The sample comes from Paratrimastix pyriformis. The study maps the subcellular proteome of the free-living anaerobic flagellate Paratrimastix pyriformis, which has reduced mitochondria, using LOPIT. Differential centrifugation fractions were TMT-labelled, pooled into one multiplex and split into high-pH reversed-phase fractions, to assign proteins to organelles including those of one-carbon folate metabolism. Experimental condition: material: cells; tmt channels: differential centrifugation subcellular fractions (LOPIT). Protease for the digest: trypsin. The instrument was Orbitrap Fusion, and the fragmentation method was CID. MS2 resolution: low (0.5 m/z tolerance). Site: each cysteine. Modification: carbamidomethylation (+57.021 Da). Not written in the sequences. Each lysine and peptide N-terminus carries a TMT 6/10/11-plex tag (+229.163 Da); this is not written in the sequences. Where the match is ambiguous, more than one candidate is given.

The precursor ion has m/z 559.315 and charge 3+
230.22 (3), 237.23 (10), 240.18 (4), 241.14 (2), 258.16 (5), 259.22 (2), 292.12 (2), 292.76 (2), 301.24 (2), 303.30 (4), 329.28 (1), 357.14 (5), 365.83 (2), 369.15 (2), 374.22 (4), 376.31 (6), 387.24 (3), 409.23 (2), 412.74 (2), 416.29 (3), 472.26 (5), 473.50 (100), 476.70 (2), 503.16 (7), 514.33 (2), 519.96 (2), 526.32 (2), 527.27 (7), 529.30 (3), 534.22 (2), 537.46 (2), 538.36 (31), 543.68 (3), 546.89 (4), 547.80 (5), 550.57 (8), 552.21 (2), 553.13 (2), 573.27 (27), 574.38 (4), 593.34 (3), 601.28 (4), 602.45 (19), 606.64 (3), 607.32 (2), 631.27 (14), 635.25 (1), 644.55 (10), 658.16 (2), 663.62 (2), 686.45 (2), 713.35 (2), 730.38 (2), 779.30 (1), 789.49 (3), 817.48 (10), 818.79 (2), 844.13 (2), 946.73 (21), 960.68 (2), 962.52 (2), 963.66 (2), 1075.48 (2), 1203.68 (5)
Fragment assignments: y1 +K 376.31, y2 +P 473.50, y2^2 237.23, y3 +Q 601.28, y3^2 301.24, y4^2 +E 365.83, b2 +EL 472.26, b3 +T 573.27, b5 +PF 817.48, b5^2 409.23, b6 +E 946.73, b7 +E 1075.48, b7^2 538.36, b8 +Q 1203.68, b8^2 602.45, b7-H2O^2 529.30, b3 13C 574.38
Likeliest peptide: ELTPFEEQPK, very strong, 99%
Chemical formula: C71[13C]8H124N14[15N]2O23; Calculated monoisotopic mass: 1674.9234 Da; Matched intensity: 63%; Backbone bonds with an ion: 7 of 9; Protein match: Uncharacterized protein (PAPYR_3225, A0ABQ8UN28); Residues: 132-141; Taxon: Paratrimastix pyriformis; Observed mass: 1674.923 Da; Peptide ends: one end was not made by the enzyme